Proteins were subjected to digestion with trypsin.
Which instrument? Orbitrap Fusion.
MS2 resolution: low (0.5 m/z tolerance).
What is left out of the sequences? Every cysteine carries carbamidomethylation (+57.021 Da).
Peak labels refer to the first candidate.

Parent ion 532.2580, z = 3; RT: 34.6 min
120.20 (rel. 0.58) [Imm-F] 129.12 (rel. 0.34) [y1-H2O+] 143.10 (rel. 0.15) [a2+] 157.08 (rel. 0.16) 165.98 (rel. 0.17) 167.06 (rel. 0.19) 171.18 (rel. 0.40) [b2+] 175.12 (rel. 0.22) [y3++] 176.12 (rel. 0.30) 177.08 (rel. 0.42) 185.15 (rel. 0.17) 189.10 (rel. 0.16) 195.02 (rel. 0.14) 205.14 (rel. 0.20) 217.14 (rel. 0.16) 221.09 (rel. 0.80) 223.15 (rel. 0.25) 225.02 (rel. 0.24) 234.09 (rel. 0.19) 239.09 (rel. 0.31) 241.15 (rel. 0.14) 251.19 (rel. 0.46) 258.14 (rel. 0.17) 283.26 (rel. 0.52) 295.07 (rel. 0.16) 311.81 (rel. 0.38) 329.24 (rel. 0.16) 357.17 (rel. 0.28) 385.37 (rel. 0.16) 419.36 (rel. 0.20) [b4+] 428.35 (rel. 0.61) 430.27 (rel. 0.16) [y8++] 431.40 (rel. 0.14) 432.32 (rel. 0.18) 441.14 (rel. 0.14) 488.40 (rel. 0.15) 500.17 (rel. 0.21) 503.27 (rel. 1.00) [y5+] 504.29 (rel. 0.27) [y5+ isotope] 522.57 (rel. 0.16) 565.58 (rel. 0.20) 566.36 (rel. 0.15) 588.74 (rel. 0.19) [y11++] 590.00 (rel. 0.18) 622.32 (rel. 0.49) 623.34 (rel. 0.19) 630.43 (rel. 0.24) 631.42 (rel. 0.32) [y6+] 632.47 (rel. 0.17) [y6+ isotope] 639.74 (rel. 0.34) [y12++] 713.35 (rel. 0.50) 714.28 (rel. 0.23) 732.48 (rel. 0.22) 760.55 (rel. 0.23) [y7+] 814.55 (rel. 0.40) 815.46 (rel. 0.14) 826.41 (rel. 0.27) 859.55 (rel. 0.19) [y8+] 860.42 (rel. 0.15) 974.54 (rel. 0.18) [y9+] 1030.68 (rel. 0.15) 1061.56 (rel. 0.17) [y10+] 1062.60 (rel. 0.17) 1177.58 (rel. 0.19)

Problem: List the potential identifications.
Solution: LGFTDSDVEKPGSDK
Estimated probability: 99%

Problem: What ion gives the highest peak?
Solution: m/z 503.27 represents y5+, namely the last 5 residues (PGSDK), charge 1+.

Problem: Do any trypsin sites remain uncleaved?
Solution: Count: 0.

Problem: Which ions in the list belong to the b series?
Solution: b2 and b4.

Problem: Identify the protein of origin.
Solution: Luciferase-like domain-containing protein (MSMEG_1513, A0QSK7), residues 214 to 228.